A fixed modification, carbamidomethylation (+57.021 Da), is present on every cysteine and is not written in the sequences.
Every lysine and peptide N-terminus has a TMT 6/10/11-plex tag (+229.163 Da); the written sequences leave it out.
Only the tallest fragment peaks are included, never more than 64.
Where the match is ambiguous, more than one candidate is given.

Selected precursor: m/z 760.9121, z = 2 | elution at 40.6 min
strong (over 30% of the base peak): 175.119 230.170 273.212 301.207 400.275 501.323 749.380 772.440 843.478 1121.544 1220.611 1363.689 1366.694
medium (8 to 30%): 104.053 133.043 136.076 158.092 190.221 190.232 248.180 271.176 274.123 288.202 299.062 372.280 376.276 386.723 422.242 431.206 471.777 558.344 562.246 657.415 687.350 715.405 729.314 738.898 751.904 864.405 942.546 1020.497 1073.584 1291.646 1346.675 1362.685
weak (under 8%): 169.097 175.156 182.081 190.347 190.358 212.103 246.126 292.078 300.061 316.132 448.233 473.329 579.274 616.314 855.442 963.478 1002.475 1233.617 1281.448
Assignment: AVTGVDAVMCLR
How sure: 99%
PTMs: only the fixed ones; Calculated monoisotopic mass: 1519.8054 Da; Error: +2.8 ppm; Organism: Oceanidesulfovibrio marinus; Neutral mass: 1519.810 Da
Interpreted peaks:
104.053	imm M
133.043	imm C(cam)
158.092	y1-NH3
175.119	y1
230.170	cleaved tag
246.126	int CL-CO
271.176	y2-NH3
273.212	a1
274.123	int CL
288.202	y2
292.078	int MC
301.207	b1
372.280	a2
400.275	b2
431.206	y3-NH3
448.233	y3
473.329	a3
501.323	b3
558.344	b4
562.246	y4-NH3
579.274	y4
657.415	b5
749.380	y6
751.904	precursor-H2O^2+
772.440	b6
843.478	b7
864.405	y7
942.546	b8
963.478	y8
1020.497	y9
1073.584	b9
1121.544	y10
1220.611	y11
1233.617	b10

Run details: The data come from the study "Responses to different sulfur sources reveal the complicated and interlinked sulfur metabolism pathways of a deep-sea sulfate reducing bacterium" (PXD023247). Species: Oceanidesulfovibrio marinus. Enzyme used for proteolysis: trypsin. The mass spectrometer used was Q Exactive Plus, with HCD as the fragmentation method.